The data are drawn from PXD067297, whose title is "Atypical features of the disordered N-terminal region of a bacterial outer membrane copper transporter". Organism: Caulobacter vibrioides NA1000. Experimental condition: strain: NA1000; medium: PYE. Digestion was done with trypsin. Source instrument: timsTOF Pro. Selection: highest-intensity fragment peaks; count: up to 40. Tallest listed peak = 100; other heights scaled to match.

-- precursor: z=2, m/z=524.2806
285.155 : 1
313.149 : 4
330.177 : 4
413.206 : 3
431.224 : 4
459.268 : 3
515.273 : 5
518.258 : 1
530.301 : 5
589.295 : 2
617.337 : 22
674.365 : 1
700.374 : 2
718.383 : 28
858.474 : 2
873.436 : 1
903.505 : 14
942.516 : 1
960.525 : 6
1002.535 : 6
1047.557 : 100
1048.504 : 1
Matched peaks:
* 285.155 = int GNL
* 313.149 = b3-17
* 330.177 = b3
* 431.224 = b4
* 459.268 = y4
* 515.273 = precursor-18^2
* 518.258 = b5
* 530.301 = y5
* 589.295 = b6
* 617.337 = y6
* 700.374 = y7-18
* 718.383 = y7
* 873.436 = b9
* 903.505 = y8
* 942.516 = y9-18
* 960.525 = y9
* 1047.557 = precursor
Match: SGK(cam)TSAGNLR
Probability correct: 90%
Not ruled out: none close
Calculated monoisotopic mass: 1046.5469 Da | Precursor mass error: -0.2 ppm | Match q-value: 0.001 | From protein: Cold shock protein (cspC, D9HP82) | Order taken from the database: G7-L9